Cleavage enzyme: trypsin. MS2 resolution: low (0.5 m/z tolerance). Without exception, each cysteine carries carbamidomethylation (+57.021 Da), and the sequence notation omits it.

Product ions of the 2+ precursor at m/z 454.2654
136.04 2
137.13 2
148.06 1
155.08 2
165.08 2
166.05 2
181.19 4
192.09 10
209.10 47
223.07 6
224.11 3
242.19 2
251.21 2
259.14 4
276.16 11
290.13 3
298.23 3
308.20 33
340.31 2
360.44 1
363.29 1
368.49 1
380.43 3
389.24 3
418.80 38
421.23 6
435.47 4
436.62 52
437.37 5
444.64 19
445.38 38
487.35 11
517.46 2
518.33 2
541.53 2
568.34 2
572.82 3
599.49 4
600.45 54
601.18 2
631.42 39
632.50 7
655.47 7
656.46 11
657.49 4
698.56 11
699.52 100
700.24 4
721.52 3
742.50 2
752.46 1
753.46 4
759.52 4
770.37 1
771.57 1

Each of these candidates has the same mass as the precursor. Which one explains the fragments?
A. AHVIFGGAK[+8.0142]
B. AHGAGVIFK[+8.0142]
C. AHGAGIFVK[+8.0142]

AHVIFGGAK[+8.0142] (A). How many b and y ions match? 11 for A, 5 for B and 5 for C.

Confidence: near certain, 99%
Annotation: y1 155.08, y5 487.35, y6 600.45, y7 699.52, y8 2+ 418.80, b2 209.10, b3 308.20, b4 421.23, b5 568.34, b8 753.46, b2-NH3 192.09, b3-H2O 290.13, a2 181.19, precursor-H2O 2+ 445.38